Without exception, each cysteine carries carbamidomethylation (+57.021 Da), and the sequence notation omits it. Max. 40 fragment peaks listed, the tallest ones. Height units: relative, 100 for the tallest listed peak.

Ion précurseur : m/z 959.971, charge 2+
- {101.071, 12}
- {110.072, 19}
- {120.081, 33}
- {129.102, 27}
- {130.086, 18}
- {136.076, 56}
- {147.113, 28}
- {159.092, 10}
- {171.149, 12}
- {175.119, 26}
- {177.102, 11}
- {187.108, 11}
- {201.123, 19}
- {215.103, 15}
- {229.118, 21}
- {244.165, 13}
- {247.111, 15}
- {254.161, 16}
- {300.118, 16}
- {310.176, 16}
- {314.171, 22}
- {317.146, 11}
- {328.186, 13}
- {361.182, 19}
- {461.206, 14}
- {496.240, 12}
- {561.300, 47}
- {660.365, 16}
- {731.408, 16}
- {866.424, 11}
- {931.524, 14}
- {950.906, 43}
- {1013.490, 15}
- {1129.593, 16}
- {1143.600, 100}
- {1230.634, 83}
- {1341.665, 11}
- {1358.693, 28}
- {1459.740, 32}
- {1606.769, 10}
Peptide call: DIVMTQSPDSLAVSLGER via the M+1 peak
Match confidence: probable
Share of listed intensity explained: 55%
Protein: Immunoglobulin kappa variable 4-1 (IGKV4-1, P06312)
Position in protein: 21-38
Species: Homo sapiens
Neutral mass: 1917.927 Da (M+1 peak)
Marked peaks: 175.12 is y(1); 361.18 is y(3); 561.30 is y(5); 660.37 is y(6); 731.41 is y(7); 931.52 is y(9); 1143.60 is y(11); 1230.63 is y(12); 1358.69 is y(13); 1459.74 is y(14); 229.12 is b(2); 328.19 is b(3); 1341.67 is y(13)-NH3; 310.18 is b(3)-H2O; 201.12 is a(2); 187.11 is int(VS); 300.12 is int(SPD); 317.15 is int(TQS); 101.07 is immonium Q

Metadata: Derived from Homo sapiens. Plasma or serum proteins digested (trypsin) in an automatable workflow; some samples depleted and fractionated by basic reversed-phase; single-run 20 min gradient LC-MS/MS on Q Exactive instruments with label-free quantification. Precursor fragmentation: HCD.